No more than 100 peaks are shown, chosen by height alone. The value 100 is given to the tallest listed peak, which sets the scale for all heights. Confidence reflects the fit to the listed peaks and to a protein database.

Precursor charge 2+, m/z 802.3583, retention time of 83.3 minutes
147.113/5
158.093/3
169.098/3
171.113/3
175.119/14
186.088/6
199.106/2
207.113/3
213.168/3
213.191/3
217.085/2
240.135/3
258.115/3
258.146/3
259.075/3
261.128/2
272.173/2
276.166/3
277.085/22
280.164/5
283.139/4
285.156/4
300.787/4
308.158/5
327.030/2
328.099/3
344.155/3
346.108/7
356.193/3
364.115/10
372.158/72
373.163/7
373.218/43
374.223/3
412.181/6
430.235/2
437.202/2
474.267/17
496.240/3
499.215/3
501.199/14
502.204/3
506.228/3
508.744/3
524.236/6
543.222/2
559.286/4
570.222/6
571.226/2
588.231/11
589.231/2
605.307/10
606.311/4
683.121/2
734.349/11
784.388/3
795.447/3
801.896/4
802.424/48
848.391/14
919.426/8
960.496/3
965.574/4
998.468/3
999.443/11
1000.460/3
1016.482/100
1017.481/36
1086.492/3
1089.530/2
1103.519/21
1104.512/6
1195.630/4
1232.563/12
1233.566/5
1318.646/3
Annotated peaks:
y1 +R: 175.119
y2 +T: 276.166
y3 +P: 373.218
y4 +T: 474.267
y5 +M: 605.307
y6 +E: 734.349
y7 +N: 848.391
y8 +A: 919.426
y9 +P: 1016.482
y9(2+): 508.744
y10 +S: 1103.519
y11 +E: 1232.563
b3 +(pyro)-QLM(ox): 372.158
b4 +E: 501.199
b5 +S: 588.231
y1-17: 158.093
y3-17: 356.193
y9-18: 998.468
y10-17: 1086.492
b2-18: 207.113
b3-64: 308.158
b4-64: 437.202
b5-64: 524.236
b5-18: 570.222
internal-PA: 169.098
internal-TP-28: 171.113
internal-AN: 186.088
internal-TP: 199.106
internal-M(ox)E-18: 259.075
internal-LM(ox): 261.128
internal-M(ox)E: 277.085
internal-PAN: 283.139
internal-M(ox)ES-18: 346.108
internal-M(ox)ES: 364.115
internal-PANE: 412.181
internal-PANEM: 543.222
b3 13C: 373.163
y3 13C: 374.223
b4 13C: 502.204
b5-18 13C: 571.226
b5 13C: 589.231
y5 13C: 606.311
y9 13C: 1017.481
y11 13C: 1233.566
Interpretation: (pyro)-QLM(ox)ESPANEMTPTR - firm
Calculated mass: 1602.7018 Da
Matched intensity: 77%
Bond coverage: 11 of 13
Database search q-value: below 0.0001
Source protein: Cytosol aminopeptidase (Lap3, Q68FS4)
Species: Rattus norvegicus
Measured neutral mass: 1602.702 Da

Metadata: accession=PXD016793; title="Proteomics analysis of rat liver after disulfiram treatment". Sample source (organism): Rattus norvegicus. The sample: strain: Sprague-Dawley; material: liver; treatment: disulfiram; dose: 100 mg/kg body weight; medium: standard diet; time: 12 weeks. Enzyme used for proteolysis: trypsin. Acquired on Q Exactive with HCD.